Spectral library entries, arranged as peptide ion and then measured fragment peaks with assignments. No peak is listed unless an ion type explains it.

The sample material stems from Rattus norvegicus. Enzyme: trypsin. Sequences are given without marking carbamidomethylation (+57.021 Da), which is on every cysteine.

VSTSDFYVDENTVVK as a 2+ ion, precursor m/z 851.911
120.081 100 imm(F); 129.102 25 y1-H2O;
130.086 25 y1-NH3; 136.075 60 imm(Y);
147.113 54 y1; 159.113 64 a2;
161.092 47 int ST-CO; 169.097 47 b2-H2O;
171.076 77 int ST-H2O; 187.107 71 b2;
189.087 69 int ST; 216.098 21 int NT;
246.181 56 y2; 263.102 21 int DF;
270.144 50 b3-H2O; 283.143 30 int FY-CO;
286.103 57 int TSD-H2O; 304.113 60 int TSD;
311.139 21 int FY; 345.249 25 y3;
350.134 39 int SDF; 391.144 32 int STSD;
446.297 38 y4; 460.167 39 int DENT;
560.340 40 y5; 689.381 44 y6;
804.409 84 y7; 903.476 96 y8;
1066.539 71 y9; 1213.607 43 y10;
1328.636 21 y11
Conf.: 99%